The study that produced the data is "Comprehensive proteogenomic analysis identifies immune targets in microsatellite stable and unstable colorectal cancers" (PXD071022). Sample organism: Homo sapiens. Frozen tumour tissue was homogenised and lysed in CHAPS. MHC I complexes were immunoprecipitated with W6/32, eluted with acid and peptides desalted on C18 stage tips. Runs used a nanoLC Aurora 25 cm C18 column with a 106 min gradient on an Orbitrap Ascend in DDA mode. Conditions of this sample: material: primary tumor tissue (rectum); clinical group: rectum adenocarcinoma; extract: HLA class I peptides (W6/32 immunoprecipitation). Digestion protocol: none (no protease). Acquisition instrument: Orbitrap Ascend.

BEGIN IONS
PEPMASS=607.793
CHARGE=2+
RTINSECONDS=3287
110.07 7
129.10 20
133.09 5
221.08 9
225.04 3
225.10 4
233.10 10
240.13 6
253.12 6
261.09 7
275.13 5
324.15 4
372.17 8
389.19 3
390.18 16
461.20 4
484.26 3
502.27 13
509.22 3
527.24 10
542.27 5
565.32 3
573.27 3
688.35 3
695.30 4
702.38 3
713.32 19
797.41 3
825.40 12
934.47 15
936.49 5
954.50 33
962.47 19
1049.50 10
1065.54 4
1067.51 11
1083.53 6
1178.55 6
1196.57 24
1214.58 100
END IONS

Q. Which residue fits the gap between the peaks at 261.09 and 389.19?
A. The spacing comes out at 128.10. That corresponds to lysine (K), residue mass 128.09.

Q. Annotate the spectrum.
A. {"imm H": 110.07, "internal HS": 225.10, "a2+": 233.10, "y2+": 253.12, "b2+": 261.09, "internal HH": 275.13, "internal WH": 324.15, "y3-H2O+": 372.17, "b3+": 389.19, "y3+": 390.18, "internal WHH": 461.20, "b4-H2O+": 484.26, "b4+": 502.27, "y4-H2O+": 509.22, "y4+": 527.24, "y8++": 542.27, "internal KIWH": 565.32, "b5+": 688.35, "y5-H2O+": 695.30, "y5+": 713.32, "a6+": 797.41, "b6+": 825.40, "a7+": 934.47, "y7-H2O+": 936.49, "y7+": 954.50, "b7+": 962.47, "b8+": 1049.50, "y8+": 1083.53, "prec+": 1214.58}

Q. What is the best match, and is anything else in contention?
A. MEKIWHHSF
Match probability: 0.99
Close rivals: -

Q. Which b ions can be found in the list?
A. b2, b3, b4, b5, b6, b7 and b8.

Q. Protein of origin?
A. Actin, aortic smooth muscle (ACTA2, P62736), residues 84 to 92; the same sequence is also encoded elsewhere (other genes: 1).